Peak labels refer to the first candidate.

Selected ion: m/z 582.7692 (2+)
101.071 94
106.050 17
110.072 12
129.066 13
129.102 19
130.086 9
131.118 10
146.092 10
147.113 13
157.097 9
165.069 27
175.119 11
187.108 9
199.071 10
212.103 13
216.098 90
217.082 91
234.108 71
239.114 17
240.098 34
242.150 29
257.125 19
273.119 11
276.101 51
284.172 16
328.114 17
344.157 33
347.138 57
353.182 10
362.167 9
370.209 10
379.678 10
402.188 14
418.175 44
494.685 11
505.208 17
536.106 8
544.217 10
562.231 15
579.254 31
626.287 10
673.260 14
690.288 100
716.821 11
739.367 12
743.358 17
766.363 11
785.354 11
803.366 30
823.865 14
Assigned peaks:
* 106.050 = y1
* 234.108 = y2
* 362.167 = y3
* 276.101 = b2
* 347.138 = b3
* 418.175 = b4
* 505.208 = b5
* 562.231 = b6
* 690.288 = b7
* 803.366 = b8
* 216.098 = y2-H2O
* 217.082 = y2-NH3
* 344.157 = y3-H2O
* 212.103 = b2-CH4SO
* 544.217 = b6-H2O
* 626.287 = b7-CH4SO
* 673.260 = b7-NH3
* 785.354 = b8-H2O
* 242.150 = int(QL)
* 257.125 = int(QQ)
* 273.119 = int(SGQ)
* 370.209 = int(QLQ)
* 101.071 = immonium Q
Leading candidate: M[Oxidation]QAASGQLQQS (0.99)
Modifications: oxidation on M1
Chemical formula: C45H77N15O19S
Monoisotopic mass: 1163.5241 Da
Explained intensity: 69%
Precursor neutral mass: 1163.524 Da
Specificity: one end was not made by the enzyme
Order taken from the database: M1-Q2

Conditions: The enzyme used for digestion was trypsin. Mass spectrometer: Q Exactive.